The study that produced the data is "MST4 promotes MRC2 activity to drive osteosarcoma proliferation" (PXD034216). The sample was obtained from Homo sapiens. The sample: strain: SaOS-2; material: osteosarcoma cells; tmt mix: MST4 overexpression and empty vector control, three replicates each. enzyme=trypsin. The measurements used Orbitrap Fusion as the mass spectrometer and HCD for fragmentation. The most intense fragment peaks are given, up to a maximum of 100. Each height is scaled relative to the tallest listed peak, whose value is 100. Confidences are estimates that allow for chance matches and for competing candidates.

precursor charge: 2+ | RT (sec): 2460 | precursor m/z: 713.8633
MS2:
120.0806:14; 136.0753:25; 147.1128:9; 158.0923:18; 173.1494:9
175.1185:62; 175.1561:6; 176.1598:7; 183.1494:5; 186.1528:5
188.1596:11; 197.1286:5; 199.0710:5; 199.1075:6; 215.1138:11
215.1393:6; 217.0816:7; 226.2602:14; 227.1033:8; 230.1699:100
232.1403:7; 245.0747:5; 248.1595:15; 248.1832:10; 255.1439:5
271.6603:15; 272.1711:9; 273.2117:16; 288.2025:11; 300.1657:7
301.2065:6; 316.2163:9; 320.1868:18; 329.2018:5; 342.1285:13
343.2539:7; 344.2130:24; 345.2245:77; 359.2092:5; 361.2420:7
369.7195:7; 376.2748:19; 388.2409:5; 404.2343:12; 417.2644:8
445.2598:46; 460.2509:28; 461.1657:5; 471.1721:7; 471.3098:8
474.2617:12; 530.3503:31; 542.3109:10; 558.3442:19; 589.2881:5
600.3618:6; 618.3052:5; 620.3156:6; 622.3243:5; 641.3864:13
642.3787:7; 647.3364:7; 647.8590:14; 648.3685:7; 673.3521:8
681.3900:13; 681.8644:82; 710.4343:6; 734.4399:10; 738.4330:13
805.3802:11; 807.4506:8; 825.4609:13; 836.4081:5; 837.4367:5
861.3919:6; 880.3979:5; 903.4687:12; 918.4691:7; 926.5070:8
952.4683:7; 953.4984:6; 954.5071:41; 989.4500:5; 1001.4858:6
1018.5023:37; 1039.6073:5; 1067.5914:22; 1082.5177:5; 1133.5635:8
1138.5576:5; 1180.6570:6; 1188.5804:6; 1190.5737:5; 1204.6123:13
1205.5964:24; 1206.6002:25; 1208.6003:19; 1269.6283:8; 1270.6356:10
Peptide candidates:
* (tmt)-NTIM(ox)FDDIGR, firm
Elemental formula: C58[13C]4H100N15[15N]O20S | Calculated monoisotopic mass: 1425.7125 Da | Mass error: -0.3 ppm | Matched intensity: 44% | Backbone bonds with an ion: 7 of 9 | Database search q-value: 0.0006 | Protein match: Ubiquitin-like domain-containing CTD phosphatase 1 (UBLCP1, Q8WVY7) | Protein positions: 247-256 | Organism: Homo sapiens
Annotated peaks:
mz,ion
120.0806,immonium F
158.0923,y1-NH3
175.1185,y1
215.1138,y2-NH3
230.1699,cleaved tag
232.1403,y2
316.2163,a1
344.2130,b1
345.2245,y3
417.2644,a2
445.2598,b2
460.2509,y4
530.3503,a3
558.3442,b3
641.3864,b4-CH4SO
681.8644,parent-CH4SO++
805.3802,y7-CH4SO
918.4691,y8-CH4SO
1018.5023,b7-CH4SO